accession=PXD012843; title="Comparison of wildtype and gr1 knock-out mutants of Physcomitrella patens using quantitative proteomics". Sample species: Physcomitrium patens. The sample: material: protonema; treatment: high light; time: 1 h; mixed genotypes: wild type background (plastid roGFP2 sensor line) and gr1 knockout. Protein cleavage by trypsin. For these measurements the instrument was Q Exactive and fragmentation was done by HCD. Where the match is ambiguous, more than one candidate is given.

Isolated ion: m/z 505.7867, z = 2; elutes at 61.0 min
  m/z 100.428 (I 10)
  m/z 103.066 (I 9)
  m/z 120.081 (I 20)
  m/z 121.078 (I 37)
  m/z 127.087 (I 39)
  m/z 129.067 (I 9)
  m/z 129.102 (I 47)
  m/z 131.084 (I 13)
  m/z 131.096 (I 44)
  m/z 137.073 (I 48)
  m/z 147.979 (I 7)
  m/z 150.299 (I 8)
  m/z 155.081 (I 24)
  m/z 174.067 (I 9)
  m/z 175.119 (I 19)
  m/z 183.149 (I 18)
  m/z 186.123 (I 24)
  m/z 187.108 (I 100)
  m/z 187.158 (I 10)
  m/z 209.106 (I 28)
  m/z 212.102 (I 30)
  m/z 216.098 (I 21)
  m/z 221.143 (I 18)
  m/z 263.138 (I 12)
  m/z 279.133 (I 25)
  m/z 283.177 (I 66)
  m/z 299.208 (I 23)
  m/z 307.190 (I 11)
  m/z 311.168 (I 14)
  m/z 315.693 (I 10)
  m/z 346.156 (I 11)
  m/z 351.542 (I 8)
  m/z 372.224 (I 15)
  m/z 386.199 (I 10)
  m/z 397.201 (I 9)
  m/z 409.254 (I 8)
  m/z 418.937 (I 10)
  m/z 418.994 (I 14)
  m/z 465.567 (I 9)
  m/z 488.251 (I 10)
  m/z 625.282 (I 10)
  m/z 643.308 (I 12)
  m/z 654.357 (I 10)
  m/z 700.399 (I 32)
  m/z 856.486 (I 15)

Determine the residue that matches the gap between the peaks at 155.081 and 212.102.
Gap: 57.021 | Match: glycine (G) | Residue mass: 57.021

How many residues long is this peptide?
Peptide length = 11 residues.

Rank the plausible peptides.
GPGVSQIGKPA
Estimated confidence: very strong
Next best: none found

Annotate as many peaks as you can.
mz,ion
127.09,a2
137.07,b2-H2O
155.08,b2
187.11,y2
212.10,b3
283.18,a4
299.21,int IGK
307.19,y6 2+
311.17,b4
372.22,y4
386.20,int SQIG
700.40,y7
856.49,y9

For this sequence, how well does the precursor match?
The theoretical m/z is 505.7851, which gives an error of +3.2 ppm.

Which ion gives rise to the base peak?
You are looking at y2 at m/z 187.108, which corresponds to the last 2 residues (PA), charge 1+.

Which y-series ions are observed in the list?
y2, y4, y6, y7 and y9.